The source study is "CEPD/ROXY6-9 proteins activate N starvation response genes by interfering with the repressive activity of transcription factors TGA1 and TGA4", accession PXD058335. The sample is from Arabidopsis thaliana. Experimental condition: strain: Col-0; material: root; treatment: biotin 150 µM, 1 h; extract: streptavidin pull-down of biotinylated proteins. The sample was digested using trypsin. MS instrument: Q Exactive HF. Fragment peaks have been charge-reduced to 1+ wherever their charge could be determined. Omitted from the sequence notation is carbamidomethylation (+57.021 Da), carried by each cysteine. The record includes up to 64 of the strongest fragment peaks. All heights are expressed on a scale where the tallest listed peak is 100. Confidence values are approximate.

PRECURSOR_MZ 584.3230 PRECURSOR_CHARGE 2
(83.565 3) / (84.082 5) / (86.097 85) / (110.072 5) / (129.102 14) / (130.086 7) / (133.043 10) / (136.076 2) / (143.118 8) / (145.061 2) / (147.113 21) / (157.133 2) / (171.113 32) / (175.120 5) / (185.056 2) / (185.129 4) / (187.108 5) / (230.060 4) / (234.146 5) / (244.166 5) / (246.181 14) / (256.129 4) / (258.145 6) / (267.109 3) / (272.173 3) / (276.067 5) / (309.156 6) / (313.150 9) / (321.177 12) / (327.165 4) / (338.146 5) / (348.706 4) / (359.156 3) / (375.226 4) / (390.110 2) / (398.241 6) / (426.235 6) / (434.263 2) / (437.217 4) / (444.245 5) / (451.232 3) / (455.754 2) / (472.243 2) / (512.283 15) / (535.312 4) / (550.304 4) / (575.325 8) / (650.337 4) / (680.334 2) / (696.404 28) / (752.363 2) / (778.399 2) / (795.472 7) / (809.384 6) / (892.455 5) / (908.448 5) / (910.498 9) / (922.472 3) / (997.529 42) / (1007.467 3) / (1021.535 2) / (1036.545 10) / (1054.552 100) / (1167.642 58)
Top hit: IGSS[Formyl]VIAHEVK (0.90)
Modified residues: formylation on S4
Precursor mass error: +1.6 ppm
Matched intensity: 79%
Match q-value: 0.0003
Residues whose order the peaks leave open: I6-A7
Fragment matches:
| m/z | ion |
|---|---|
| 84.08 | imm. K-NH3 |
| 86.10 | imm. L/I |
| 110.07 | imm. H |
| 129.10 | y1-H2O |
| 130.09 | y1-NH3 |
| 143.12 | a2 |
| 145.06 | int(GS) |
| 147.11 | y1 |
| 157.13 | int(IA-CO) |
| 171.11 | b2 |
| 185.13 | int(IA) |
| 246.18 | y2 |
| 258.15 | b3 |
| 267.11 | int(HE) |
| 338.15 | int(AHE) |
| 348.71 | y6++ |
| 359.16 | int(GSS[Formyl]V) |
| 375.23 | y3 |
| 398.24 | y7++ |
| 437.22 | int(AHEV) |
| 444.25 | a5 |
| 451.23 | int(IAHE) |
| 455.75 | y8++ |
| 472.24 | b5 |
| 512.28 | y4 |
| 696.40 | y6 |
| 795.47 | y7 |
| 910.50 | y8 |
| 922.47 | b9 |
| 997.53 | y9 |
| 1021.54 | b10 |
| 1036.55 | y10-H2O |
| 1054.55 | y10 |
| 1167.64 | precursor |